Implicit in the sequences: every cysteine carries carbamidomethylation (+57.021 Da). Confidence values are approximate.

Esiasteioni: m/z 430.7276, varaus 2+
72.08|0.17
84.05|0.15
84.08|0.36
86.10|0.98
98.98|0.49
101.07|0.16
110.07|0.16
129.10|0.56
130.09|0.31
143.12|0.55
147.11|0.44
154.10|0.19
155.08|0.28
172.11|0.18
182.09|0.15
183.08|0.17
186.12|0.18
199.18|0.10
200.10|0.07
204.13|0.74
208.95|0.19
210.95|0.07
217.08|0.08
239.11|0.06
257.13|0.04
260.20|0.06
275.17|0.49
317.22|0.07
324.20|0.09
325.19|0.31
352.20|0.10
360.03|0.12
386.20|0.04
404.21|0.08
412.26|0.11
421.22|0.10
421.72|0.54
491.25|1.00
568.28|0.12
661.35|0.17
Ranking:
1) QAGISEAGK: 0.99
PTMs: none
Formula: C35H61N11O14
Theoretical neutral mass: 859.4399 Da
Explained intensity: 70%
Backbone bonds with an ion: 7 of 8
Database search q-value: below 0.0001
Source protein: Large ribosomal subunit protein bL28m (mRpL28, Q9VMX0)
Species: Drosophila melanogaster
Measured neutral mass: 859.441 Da
Identified fragments: 84.05 imm. E-H2O | 84.08 imm. K-NH3 | 86.10 imm. L/I | 101.07 a(1)+ | 129.10 y(1)-H2O+ | 130.09 y(1)-NH3+ | 147.11 y(1)+ | 172.11 a(2)+ | 182.09 b(2)-H2O+ | 183.08 b(2)-NH3+ | 186.12 y(2)-H2O+ | 200.10 b(2)+ | 204.13 y(2)+ | 217.08 SE internal | 239.11 b(3)-H2O+ | 257.13 b(3)+ | 275.17 y(3)+ | 352.20 b(4)-H2O+ | 386.20 y(4)-H2O+ | 404.21 y(4)+ | 421.72 precursor-H2O++ | 491.25 y(5)+ | 568.28 b(6)-H2O+ | 661.35 y(7)+

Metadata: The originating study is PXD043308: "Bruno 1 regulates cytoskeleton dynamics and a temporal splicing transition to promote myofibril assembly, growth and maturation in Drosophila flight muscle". Species sampled: Drosophila melanogaster. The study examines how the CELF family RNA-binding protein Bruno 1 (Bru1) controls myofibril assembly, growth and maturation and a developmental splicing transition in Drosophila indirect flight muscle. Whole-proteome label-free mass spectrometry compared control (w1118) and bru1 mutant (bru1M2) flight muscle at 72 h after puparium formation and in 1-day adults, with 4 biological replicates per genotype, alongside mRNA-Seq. Experimental condition: material: flight muscle. Digested with trypsin. Fragmentation: HCD; instrument: Q Exactive HF.